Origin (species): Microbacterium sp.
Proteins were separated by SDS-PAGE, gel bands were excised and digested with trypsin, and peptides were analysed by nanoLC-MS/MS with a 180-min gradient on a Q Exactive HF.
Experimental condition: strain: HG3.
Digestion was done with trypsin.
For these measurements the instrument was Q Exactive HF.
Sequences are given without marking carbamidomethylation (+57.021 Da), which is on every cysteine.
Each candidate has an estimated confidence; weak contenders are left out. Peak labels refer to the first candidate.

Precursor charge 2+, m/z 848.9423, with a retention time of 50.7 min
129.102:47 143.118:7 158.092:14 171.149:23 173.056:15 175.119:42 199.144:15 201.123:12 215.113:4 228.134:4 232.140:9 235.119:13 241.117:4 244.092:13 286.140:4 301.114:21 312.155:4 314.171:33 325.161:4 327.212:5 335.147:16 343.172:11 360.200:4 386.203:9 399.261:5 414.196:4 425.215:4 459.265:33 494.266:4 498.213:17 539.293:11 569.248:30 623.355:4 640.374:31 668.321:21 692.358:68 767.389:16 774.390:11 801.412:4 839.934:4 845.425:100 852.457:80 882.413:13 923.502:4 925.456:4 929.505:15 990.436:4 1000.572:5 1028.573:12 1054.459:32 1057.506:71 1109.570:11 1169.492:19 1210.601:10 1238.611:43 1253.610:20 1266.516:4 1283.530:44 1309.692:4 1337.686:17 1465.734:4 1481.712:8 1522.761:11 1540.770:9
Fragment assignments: {"y1 +R": 175.119, "y2 +G": 232.140, "y3 +Q": 360.200, "y4 +V": 459.265, "y6 +WE": 774.390, "y7 +A": 845.425, "y9 +PD": 1057.506, "y12++ +IGR": 692.358, "b2 +VV": 199.144, "b3 +D": 314.171, "b6 +IGR": 640.374, "b8 +PD": 852.457, "b9 +A": 923.502, "b10 +W": 1109.570, "b11 +E": 1238.611, "b12 +V": 1337.686, "b13 +Q": 1465.734, "b14 +G": 1522.761, "y1-NH3": 158.092, "y2-NH3": 215.113, "y3-NH3": 343.172, "y11-NH3": 1253.610, "y13-NH3": 1481.712, "b6-NH3": 623.355, "a2": 171.149, "a12": 1309.692, "p-H2O++": 839.934, "internal VQ": 228.134, "internal DIG": 286.140, "internal IGR": 327.212, "internal EVQG": 414.196}
Interpretation: VVDIGRPDAWEVQGR
Confidence in the match: very high
Competing matches: none
Chemical formula: C74H117N23O23 | Calculated monoisotopic mass: 1695.8693 Da | Error: +0.5 ppm | Bonds covered: 10 of 14 | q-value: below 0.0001 | Precursor neutral mass: 1695.870 Da | Order taken from the database: I4-R6, P7-D8